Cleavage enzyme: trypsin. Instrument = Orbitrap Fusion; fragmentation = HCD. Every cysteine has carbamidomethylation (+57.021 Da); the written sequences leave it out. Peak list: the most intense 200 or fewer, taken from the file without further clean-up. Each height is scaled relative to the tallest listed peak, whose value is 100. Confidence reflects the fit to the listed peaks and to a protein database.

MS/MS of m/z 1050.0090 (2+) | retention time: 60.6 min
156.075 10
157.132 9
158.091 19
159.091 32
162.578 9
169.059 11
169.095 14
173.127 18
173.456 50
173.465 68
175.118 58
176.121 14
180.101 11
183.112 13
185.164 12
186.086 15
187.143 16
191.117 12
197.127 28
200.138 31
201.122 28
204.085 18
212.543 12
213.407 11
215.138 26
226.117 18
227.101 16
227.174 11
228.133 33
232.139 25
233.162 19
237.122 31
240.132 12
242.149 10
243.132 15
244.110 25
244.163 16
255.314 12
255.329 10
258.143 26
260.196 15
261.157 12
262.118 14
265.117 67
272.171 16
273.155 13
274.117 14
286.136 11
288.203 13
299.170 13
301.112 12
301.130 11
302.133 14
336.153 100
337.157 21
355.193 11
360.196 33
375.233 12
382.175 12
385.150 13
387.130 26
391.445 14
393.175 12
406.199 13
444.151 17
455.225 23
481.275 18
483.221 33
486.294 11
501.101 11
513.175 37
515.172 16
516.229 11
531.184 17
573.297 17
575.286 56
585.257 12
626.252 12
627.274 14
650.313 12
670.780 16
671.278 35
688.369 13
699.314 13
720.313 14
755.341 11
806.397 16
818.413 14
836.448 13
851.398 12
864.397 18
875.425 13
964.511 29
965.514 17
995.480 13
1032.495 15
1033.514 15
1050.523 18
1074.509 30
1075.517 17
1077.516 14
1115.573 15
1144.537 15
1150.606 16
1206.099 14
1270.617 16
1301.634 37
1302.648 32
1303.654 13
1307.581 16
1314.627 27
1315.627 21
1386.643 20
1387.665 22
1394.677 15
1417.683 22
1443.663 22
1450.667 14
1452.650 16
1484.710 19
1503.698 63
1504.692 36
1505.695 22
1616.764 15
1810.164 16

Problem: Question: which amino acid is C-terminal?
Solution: Arginine, R.

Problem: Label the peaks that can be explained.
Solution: y1 at 175.118, y2 at 232.139, y4 at 360.196, y6 at 575.286, y7 at 688.369, y10 at 1074.509, y13 at 1301.634, y15 at 1503.698, y16 at 1616.764, b2 at 265.117, b3 at 336.153, b4 at 483.221, y1-NH3 at 158.091, a2 at 237.122, a4 at 455.225, internal-GAG at 186.086, internal-GGI at 228.133, internal-GIQ at 299.170, internal-YAF at 382.175, y1 13C at 176.121, b3 13C at 337.157, y10 13C at 1075.517, y13 13C at 1302.648, y13 13C2 at 1303.654, y15 13C at 1504.692, y15 13C2 at 1505.695

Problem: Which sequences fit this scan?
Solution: TYAFISDGGIQEEISQGAGR
ID confidence: almost certain, 99%

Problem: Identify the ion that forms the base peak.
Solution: The ion b3 accounts for m/z 336.153: the first 3 residues (TYA), charge 1+.